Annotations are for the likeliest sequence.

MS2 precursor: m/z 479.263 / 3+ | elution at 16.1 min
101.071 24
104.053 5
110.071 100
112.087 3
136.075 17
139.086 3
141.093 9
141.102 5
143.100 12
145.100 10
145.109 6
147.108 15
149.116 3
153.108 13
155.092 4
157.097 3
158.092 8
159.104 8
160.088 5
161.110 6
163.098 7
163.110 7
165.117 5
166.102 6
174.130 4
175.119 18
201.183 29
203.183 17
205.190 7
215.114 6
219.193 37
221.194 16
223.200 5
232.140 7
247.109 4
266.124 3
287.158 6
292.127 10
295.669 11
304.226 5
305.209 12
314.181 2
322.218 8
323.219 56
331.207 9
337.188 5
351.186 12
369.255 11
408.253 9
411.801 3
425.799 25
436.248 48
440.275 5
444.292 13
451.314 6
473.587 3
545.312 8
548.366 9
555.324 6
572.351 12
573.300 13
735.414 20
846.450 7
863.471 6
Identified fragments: y(1) at 175.119, y(2) at 232.140, y(3) at 331.207, y(4) at 444.292, y(5) at 572.351, y(6) at 735.414, y(7) at 863.471, b(1) at 436.248, b(2) 2+ at 287.158, b(3) 2+ at 351.186, y(1)-NH3 at 158.092, y(2)-NH3 at 215.114, y(3)-NH3 at 314.181, y(5)-NH3 at 555.324, y(7)-NH3 at 846.450, a(1) at 408.253, a(2) at 545.312, precursor-NH3 3+ at 473.587, int VG at 157.097, int HQ at 266.124, int QY at 292.127, Imm-Q at 101.071, Imm-M at 104.053, Imm-H at 110.071, Imm-R-NH3 at 112.087, Imm-Y at 136.075, cleaved tag at 305.209
Possible peptides:
1. (itraq8)-MHQYQIVGR (0.99)
Modifications: an iTRAQ 8-plex tag on the N-terminus | Elemental formula: C56[13C]7H102N19[15N]O16S | Monoisotopic mass: 1434.7709 Da | Neutral mass: 1434.767 Da

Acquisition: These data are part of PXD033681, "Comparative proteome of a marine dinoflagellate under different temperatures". Derived from Prorocentrum donghaiense. Experimental condition: material: cells; medium: K medium in filtered seawater (30 psu); itraq mix: 19, 22, 25 and 28 °C, two biological replicates each. Cleavage enzyme: trypsin. Mass spectrometer Q Exactive, fragmentation HCD.